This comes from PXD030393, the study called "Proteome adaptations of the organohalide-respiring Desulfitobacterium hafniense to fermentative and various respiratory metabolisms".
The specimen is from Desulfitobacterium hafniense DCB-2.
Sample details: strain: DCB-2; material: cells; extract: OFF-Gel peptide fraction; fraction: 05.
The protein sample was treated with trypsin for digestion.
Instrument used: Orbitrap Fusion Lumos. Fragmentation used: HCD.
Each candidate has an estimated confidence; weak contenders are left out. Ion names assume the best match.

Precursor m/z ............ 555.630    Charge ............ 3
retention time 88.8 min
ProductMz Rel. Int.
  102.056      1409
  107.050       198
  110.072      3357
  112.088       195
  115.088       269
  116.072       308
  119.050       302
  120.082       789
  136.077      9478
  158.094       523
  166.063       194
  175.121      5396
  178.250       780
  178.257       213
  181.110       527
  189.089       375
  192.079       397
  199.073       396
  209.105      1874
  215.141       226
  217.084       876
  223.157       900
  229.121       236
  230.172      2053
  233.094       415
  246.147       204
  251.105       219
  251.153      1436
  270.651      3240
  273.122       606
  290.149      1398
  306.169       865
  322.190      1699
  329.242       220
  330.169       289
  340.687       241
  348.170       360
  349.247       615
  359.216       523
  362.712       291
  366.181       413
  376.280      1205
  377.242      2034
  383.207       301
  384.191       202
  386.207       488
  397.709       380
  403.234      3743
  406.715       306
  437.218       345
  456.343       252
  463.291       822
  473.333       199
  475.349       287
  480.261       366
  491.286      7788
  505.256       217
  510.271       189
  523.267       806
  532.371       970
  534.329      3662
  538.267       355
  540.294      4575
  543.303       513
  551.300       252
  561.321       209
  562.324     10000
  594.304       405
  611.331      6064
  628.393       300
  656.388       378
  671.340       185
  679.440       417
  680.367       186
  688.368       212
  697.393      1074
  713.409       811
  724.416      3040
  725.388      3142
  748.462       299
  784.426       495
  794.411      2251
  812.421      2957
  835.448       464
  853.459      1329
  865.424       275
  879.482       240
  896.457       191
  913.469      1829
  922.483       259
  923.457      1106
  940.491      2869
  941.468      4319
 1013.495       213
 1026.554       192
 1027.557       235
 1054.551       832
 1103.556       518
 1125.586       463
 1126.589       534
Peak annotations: 102.056 immonium E, 110.072 immonium H, 112.088 immonium R-17, 120.082 immonium F, 136.077 immonium Y, 158.094 y1-17, 175.121 y1, 181.110 internal AH-28, 189.089 internal SE-28, 199.073 internal SE-18, 209.105 internal AH, 217.084 internal SE, 223.157 internal HL-28, 229.121 internal LD, 230.172 whole tag, 233.094 internal YS-18, 251.105 internal YS, 251.153 internal HL, 270.651 y4^2, 273.122 y2-17, 290.149 y2, 306.169 y5^2, 322.190 internal LAH, 330.169 internal SEL, 349.247 a1, 362.712 y6^2, 366.181 internal HLD, 377.242 b1, 386.207 y3-17, 403.234 y3, 437.218 internal AHLD, 463.291 a2, 491.286 b2, 523.267 y4-17, 534.329 a3, 540.294 y4, 562.324 b3, 594.304 y5-17, 611.331 y5, 688.368 b10^2, 697.393 a4, 724.416 y6, 725.388 b4, 784.426 a5, 794.411 b5-18, 812.421 b5, 835.448 y7-18, 853.459 y7, 913.469 a6, 922.483 y8-18, 923.457 b6-18, 940.491 y8, 941.468 b6, 1026.554 a7, 1027.557 a7 isotope, 1054.551 b7, 1103.556 y9, 1125.586 b8, 1126.589 b8 isotope
Ranking:
* (+229.16)-FNAYSELAHLDR - very high
PTMs: a TMT 6/10/11-plex tag on the N-terminus; Formula: C72[13C]4H114N19[15N]O22; Calculated mass: 1663.8521 Da; Bonds covered: 11 of 11; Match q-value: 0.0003; Source protein: Putative K(+)-stimulated pyrophosphate-energized sodium pump (hppA, B8FXV7); Location: 477-488; Precursor neutral mass: 1663.868 Da; Order taken from the database: none